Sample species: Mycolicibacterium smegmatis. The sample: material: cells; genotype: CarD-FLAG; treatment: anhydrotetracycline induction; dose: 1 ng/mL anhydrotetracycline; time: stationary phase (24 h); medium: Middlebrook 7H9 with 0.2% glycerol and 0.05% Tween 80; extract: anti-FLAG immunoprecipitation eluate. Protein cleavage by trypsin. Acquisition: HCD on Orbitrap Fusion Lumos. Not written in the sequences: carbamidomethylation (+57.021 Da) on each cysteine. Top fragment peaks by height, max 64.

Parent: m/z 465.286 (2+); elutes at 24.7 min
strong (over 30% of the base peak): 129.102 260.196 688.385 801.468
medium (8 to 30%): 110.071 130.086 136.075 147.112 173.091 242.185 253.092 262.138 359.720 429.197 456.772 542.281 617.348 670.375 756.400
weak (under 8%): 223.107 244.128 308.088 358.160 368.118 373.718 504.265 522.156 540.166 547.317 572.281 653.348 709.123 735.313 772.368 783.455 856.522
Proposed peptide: KLALEDLK - 99%
Modifications: none
Matched intensity: 69%
Bonds covered: 6 of 7
Annotated peaks:
mz,ion
129.102,y1-18
260.196,y2
688.385,y6
801.468,y7
147.112,y1
670.375,b6
242.185,b2
130.086,y1-17
456.772,prec-17^2+
617.348,y5
429.197,int. ALED
653.348,b6-17
504.265,y4
358.160,int. LED
783.455,b7